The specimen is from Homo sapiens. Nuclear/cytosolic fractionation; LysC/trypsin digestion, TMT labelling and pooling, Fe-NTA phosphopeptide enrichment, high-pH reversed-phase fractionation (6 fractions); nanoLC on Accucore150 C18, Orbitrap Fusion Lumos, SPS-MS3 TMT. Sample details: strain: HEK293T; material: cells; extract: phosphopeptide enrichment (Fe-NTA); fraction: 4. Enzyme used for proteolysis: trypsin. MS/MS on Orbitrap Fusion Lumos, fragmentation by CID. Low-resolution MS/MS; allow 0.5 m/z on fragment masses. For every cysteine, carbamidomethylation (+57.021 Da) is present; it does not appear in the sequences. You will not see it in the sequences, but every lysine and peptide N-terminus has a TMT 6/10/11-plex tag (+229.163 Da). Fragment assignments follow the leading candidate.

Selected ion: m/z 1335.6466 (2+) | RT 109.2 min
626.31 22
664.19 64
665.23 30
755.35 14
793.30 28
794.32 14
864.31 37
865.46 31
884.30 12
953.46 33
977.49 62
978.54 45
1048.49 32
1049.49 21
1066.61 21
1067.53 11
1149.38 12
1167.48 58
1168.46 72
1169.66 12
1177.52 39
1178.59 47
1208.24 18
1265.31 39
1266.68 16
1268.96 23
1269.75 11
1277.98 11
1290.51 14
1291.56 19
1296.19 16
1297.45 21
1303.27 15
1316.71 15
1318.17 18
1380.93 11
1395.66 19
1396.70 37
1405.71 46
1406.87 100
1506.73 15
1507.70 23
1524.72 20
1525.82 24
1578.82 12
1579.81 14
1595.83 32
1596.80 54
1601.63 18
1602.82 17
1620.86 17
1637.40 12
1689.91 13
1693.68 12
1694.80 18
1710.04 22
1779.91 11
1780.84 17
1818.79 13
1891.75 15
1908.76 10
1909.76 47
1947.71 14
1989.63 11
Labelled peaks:
y3 +SYK: 626.31
y4 +E: 755.35
y5 +E: 884.30
y12: 1693.68
b4: 664.19
b5 +E: 793.30
b6 +A: 864.31
b7 +I: 977.49
b8 +A: 1048.49
b9 +E: 1177.52
b10 +L: 1290.51
b11 +D: 1405.71
b12 +T: 1506.73
y6-H3PO4: 953.46
y8-H3PO4: 1167.48
y10-H3PO4: 1395.66
y11-H3PO4: 1524.72
y12-H3PO4: 1595.83
y14-H3PO4: 1779.91
y15-H3PO4: 1908.76
b4 13C: 665.23
b5 13C: 794.32
b7 13C: 978.54
b8 13C: 1049.49
Likeliest peptide: TAFDEAIAELDTLS(ph)EESYK
Certainty: secure, 98%
Modifications: phosphorylation on S14
Chemical formula: C109[13C]8H183N22[15N]2O44P
Monoisotopic mass: 2669.2767 Da
Precursor error: +0.7 ppm
Backbone bonds with an ion: 12 of 18
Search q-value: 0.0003
Protein match: 14-3-3 protein zeta/delta (YWHAZ, P63104)
Location: 194-212
Order taken from the database: T1-D4, L13-S14, S17-K19